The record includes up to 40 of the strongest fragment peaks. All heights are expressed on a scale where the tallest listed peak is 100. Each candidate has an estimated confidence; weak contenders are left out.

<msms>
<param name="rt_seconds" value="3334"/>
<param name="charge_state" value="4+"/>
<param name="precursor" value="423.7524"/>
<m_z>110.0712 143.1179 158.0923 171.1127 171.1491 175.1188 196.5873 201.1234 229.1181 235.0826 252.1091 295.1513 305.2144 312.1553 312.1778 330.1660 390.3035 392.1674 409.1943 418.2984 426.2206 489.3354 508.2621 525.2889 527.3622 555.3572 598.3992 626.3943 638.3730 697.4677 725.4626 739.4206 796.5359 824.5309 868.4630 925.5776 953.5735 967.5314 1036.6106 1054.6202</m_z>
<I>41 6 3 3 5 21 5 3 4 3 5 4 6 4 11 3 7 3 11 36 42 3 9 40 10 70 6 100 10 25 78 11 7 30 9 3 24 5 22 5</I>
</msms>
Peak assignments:
y1 +R 175.1188
y2 +H 312.1778
y3 +N 426.2206
y4 +V 525.2889
y5 +L 638.3730
y6 +T 739.4206
y7 +E 868.4630
y8 +V 967.5314
b1 +(+304.21)-L 418.2984
b2 +H 555.3572
b3 +A 626.3943
b4 +V 725.4626
b5 +V 824.5309
b6 +E 953.5735
b7 +T 1054.6202
y1-NH3 158.0923
y2-NH3 295.1513
y3-NH3 409.1943
y4-NH3 508.2621
b7-H2O 1036.6106
a1 390.3035
a2 527.3622
a3 598.3992
a4 697.4677
a5 796.5359
a6 925.5776
internal-AV-CO 143.1179
internal-AV 171.1127
internal-VE-CO 201.1234
internal-VE 229.1181
internal-NH 252.1091
internal-VET-H2O 312.1553
internal-VET 330.1660
imm(H) 110.0712
whole tag 305.2144
Candidate: (+304.21)-LHAVVETLVNHR (very strong)
Error: +0.1 ppm; Backbone bonds with an ion: 11 of 11; Measured neutral mass: 1690.980 Da; Order taken from the database: none

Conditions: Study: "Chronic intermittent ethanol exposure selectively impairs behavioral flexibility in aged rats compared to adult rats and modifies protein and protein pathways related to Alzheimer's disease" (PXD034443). Species: Rattus norvegicus. Sample details: material: hippocampus; time: young adult (8 weeks old at start); tmt mix: ethanol gavage and water gavage rats; fraction: 19. Digested with trypsin. Analysis was carried out on Q Exactive HF.